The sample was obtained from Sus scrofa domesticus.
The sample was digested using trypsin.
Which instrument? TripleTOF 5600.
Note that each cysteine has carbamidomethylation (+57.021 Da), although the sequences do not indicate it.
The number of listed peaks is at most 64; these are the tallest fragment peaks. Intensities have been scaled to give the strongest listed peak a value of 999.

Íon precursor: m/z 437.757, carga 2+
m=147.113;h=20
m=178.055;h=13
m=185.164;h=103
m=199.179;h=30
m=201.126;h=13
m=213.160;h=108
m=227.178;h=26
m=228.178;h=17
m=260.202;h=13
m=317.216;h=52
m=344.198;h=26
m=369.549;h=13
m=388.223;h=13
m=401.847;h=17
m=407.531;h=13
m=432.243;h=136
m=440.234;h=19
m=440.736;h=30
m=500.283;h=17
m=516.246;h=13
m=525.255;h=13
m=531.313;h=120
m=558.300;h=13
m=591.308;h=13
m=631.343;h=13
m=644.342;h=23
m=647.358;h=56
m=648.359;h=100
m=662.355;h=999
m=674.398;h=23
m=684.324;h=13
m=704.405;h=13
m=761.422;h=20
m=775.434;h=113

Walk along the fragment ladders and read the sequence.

Neutral precursor mass: 873.499 Da, from m/z 437.757 at charge 2+.

With water plus a proton (19.018) as the starting point, the y ladder from the C-terminus reads:
y1 147.113: +128.095 = K
y2 260.202: +113.089 = L/I
y3 317.216: +57.014 = G
y4 432.243: +115.027 = D
y5 531.313: +99.070 = V
y6 662.355: +131.042 = M
y7 775.434: +113.079 = L/I
Interval from the last y ion to the full peptide (MH+): 99.07 = V

b series, N-terminal end first, starting from the mass of a proton (1.007):
b2 213.160: +212.153 = a gap that may be L/I + V (this step gives no order)
b3 344.198: +131.038 = M
b5 558.300: +214.102 = a gap that may be D + V (this step gives no order)
Between the last b ion and the whole peptide (MH+ - H2O): 298.20 = a gap, not read here

The spectrum is assigned to VIMVDGLK, calculated mass 873.499 Da. Note that the steps do not separate L from I.

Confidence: 99%
Assigned peaks:
y1 +K: 147.113
y2 +L: 260.202
y3 +G: 317.216
y4 +D: 432.243
y5 +V: 531.313
y6 +M: 662.355
y7 +I: 775.434
y7²⁺: 388.223
b2 +VI: 213.160
b3 +M: 344.198
b5 +VD: 558.300
y6-H2O: 644.342
a2: 185.164